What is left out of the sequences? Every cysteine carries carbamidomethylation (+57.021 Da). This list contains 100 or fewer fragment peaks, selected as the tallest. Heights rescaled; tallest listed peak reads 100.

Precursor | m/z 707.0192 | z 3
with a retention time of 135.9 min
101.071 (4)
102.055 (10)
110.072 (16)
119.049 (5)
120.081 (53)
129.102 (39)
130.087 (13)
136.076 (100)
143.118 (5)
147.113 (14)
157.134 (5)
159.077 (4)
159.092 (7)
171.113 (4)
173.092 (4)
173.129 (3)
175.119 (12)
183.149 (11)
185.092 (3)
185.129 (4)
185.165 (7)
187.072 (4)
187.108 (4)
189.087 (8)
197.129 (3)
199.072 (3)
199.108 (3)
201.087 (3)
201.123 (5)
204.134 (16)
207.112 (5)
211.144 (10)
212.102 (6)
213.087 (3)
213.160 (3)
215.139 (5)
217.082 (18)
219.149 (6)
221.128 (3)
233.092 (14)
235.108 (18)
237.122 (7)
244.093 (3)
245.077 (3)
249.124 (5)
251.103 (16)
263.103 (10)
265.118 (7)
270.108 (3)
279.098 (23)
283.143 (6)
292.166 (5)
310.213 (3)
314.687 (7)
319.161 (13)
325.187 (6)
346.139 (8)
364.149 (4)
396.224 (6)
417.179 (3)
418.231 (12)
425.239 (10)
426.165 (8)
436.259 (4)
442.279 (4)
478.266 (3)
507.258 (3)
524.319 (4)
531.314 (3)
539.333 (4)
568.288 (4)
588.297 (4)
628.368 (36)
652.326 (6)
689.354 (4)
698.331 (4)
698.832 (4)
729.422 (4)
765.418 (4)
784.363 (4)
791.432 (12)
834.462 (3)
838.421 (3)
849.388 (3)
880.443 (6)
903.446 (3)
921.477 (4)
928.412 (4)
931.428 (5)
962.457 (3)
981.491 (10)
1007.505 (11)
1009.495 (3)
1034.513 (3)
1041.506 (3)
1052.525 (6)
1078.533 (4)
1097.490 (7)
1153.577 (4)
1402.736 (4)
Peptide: YDFYKPNLASEYPIVDGK
ID confidence: 99%
Alternative assignments: none found
Formula: C100H143N21O30; Precursor error: +2.3 ppm; Share of listed intensity explained: 65%; Bond coverage: 12 of 17; Source protein: Hydroxymethylglutaryl-CoA synthase, mitochondrial (HMGCS2, P54868); Species: Homo sapiens; Measured neutral mass: 2118.036 Da; Stretches of unproven order: Y1-D2, Y4-N7, S10-E11
Fragment matches: 102.055 -> immonium E, 120.081 -> immonium F, 129.102 -> y_1-H2O, 130.087 -> y_1-NH3, 136.076 -> immonium Y, 147.113 -> y_1, 157.134 -> LA-CO internal, 159.077 -> AS internal, 183.149 -> PI-CO internal, 185.129 -> LA internal, 185.165 -> IV-CO internal, 187.108 -> y_2-NH3, 189.087 -> SE-CO internal, 199.072 -> SE-H2O internal, 204.134 -> y_2, 211.144 -> PI internal, 212.102 -> PN internal, 213.160 -> IV internal, 217.082 -> SE internal, 235.108 -> DF-CO internal, 251.103 -> a_2, 263.103 -> DF internal, 279.098 -> b_2, 292.166 -> YK internal, 310.213 -> PIV internal, 314.687 -> y_6++, 319.161 -> y_3, 325.187 -> PNL internal, 396.224 -> PNLA internal, 418.231 -> y_4, 425.239 -> PIVD internal, 426.165 -> b_3, 531.314 -> y_5, 628.368 -> y_6, 791.432 -> y_7, 903.446 -> y_8-NH3, 928.412 -> b_7, 1007.505 -> y_9, 1041.506 -> b_8, 1078.533 -> y_10

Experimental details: Species sampled: Homo sapiens. The sample: method: Q Exactive, LC-MS/MS. The data were collected using HCD fragmentation.